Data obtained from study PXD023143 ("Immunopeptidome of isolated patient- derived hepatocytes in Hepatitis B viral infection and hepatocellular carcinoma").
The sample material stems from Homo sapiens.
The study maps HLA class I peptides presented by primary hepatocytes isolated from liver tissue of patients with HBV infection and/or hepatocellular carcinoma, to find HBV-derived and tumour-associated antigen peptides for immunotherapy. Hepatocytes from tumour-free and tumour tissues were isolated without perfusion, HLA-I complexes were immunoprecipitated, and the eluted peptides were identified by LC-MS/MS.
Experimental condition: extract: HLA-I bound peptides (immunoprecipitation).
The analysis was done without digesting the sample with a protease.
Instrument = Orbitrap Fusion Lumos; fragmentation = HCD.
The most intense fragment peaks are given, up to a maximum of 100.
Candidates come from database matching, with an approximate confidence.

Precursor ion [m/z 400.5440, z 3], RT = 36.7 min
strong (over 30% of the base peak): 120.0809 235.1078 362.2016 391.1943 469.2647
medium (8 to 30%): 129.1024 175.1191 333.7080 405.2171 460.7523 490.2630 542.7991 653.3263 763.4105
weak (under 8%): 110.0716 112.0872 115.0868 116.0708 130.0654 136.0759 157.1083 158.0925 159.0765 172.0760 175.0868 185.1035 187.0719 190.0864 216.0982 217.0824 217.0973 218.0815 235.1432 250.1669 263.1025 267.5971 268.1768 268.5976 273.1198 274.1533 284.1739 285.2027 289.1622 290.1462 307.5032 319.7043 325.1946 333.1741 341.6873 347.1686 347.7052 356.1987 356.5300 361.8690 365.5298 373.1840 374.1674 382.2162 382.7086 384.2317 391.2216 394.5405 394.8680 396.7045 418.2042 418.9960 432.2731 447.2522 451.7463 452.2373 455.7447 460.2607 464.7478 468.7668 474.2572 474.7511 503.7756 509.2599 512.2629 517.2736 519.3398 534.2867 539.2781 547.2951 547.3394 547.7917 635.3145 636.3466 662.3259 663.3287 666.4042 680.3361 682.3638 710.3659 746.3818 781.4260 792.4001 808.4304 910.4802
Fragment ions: R-NH3 immonium (112.0872), F immonium (120.0809), Y immonium (136.0759), y1-H2O (157.1083), y1-NH3 (158.0925), y1 (175.1191), internal TD (217.0824), a2 (235.1078), b2 (263.1025), y2-NH3 (273.1198), b4^2 (274.1533), internal KR (285.2027), y2 (290.1462), b5-NH3^2 (347.1686), y8^3 (362.2016), b3-H2O (373.1840), b3-NH3 (374.1674), b3 (391.1943), parent-H2O^3 (394.5405), parent-NH3^3 (394.8680), b6-NH3^2 (396.7045), b6^2 (405.2171), internal FKR (432.2731), b7^2 (455.7447), y7-H2O^2 (460.2607), y7-NH3^2 (460.7523), y7^2 (469.2647), y4 (490.2630), y8-NH3^2 (534.2867), y8^2 (542.7991), b4 (547.2951), internal KRYV (547.3394), y5-H2O (635.3145), y5 (653.3263), a5 (682.3638), b5 (710.3659), b6-NH3 (792.4001), b7 (910.4802)
Proposed peptide: DFKRYVTDR (very high)
Modifications: none
Calculated mass: 1198.6095 Da
Share of listed intensity explained: 71%
Bond coverage: 8 of 8
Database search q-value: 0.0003
Taxon: Homo sapiens
Observed mass: 1198.610 Da
Stretches of unproven order: none